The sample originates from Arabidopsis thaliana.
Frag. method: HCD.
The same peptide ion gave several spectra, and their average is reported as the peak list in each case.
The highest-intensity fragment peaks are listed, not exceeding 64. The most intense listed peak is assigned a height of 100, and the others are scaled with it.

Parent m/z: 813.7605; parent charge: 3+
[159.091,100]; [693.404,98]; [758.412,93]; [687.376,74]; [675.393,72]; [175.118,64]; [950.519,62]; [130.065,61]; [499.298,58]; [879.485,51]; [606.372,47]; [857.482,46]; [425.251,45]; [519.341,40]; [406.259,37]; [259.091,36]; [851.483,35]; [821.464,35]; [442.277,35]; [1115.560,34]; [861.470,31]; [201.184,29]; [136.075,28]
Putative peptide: (+304.21)-TLSSWATSSVEEVASTGPGIR (confidence 0.99)
Explained intensity: 87%; Order not fixed by the main ion series: T7-V10, S15-T16, P18-I20
Peak labels: 159.091 = W immonium; 175.118 = y1+; 259.091 = EE internal; 406.259 = b1+; 425.251 = y4-NH3+; 442.277 = y4+; 499.298 = y5+; 519.341 = b2+; 606.372 = b3+; 675.393 = b4-H2O+; 687.376 = y7+; 693.404 = b4+; 758.412 = y8+; 851.483 = a5+; 857.482 = y9+; 861.470 = b5-H2O+; 879.485 = b5+; 950.519 = b6+; 1115.560 = y11+